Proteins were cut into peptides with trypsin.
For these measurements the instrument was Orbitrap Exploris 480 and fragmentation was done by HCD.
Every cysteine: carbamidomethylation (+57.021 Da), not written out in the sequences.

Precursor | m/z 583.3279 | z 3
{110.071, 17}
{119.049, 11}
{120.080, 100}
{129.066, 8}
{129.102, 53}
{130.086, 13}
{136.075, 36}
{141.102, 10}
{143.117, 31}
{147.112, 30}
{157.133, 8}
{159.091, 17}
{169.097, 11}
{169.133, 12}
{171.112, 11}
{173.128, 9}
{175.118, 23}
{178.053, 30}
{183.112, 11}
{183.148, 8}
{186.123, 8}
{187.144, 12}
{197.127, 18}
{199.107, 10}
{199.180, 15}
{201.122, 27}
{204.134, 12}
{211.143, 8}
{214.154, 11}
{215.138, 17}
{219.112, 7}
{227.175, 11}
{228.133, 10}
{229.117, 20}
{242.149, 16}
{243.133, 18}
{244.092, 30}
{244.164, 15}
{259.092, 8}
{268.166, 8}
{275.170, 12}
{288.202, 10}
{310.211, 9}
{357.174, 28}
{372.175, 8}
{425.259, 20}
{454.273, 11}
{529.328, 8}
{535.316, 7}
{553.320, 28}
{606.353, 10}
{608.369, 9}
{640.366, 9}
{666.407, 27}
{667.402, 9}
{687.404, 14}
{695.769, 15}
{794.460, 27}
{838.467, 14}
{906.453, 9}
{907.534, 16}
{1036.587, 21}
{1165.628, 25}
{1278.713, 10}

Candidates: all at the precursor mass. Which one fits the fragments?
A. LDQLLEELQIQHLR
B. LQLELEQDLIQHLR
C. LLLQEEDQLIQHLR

Pick A, LDQLLEELQIQHLR. For the b and y ions, the match counts are 13 for A, 6 for B and 8 for C.

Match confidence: 0.99
Marked peaks: 553.320 -> y4+, 357.174 -> b3+, 201.122 -> a2+, 666.407 -> y5+, 794.460 -> y6+, 1165.628 -> y9+, 175.118 -> y1+, 1036.587 -> y8+, 425.259 -> y3+, 229.117 -> b2+, 110.071 -> imm H, 907.534 -> y7+, 687.404 -> y11-H2O++, 454.273 -> y7++, 1278.713 -> y10+, 288.202 -> y2+, 372.175 -> int(LEE)